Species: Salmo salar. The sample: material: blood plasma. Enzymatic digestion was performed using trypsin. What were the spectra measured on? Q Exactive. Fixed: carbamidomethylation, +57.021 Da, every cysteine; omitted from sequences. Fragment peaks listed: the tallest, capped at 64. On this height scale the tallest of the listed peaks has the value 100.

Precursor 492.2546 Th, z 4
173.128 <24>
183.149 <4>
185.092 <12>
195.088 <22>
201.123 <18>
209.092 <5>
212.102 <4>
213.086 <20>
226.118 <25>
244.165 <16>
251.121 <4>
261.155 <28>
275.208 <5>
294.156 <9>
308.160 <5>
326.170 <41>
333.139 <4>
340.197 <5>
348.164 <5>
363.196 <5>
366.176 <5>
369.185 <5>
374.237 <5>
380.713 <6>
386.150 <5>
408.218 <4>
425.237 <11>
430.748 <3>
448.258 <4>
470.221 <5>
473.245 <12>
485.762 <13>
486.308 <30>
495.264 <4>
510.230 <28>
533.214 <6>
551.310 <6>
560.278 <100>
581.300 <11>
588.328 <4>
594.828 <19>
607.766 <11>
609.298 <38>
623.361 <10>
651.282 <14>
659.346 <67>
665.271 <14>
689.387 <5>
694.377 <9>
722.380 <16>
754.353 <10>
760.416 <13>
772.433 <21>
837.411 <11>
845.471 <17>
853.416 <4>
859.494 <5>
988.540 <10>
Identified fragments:
  275.208 y2 +KK
  486.308 y4 +PN
  623.361 y5 +H
  760.416 y6 +H
  380.713 y6²⁺
  859.494 y7 +V
  988.540 y8 +E
  551.310 y9²⁺ +I
  594.828 y10²⁺ +S
  665.271 b5
  333.139 b5²⁺
  485.762 y8-H2O²⁺
  386.150 b3-NH3
  533.214 b4-NH3
Suggested sequence: NCKFDISIEVHHPNKK
Estimated confidence: 0.99
Elemental formula: C86H136N26O25S; Theoretical neutral mass: 1964.9891 Da; Cleavages seen: 9 of 15; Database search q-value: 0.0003; From protein: Complement C5 isoform X1 (c5, A0A1S3PRG9); Neutral mass: 1964.989 Da; Residues whose order the peaks leave open: N1-D5, P13-N14
Apparently also in the isolation window: HGVTDVLNK (2+), giving b2 195.088, y2 261.155, b3 294.156, y3 374.237, b5 510.230, b6 609.298, y6 689.387, b7 722.380, y8 845.471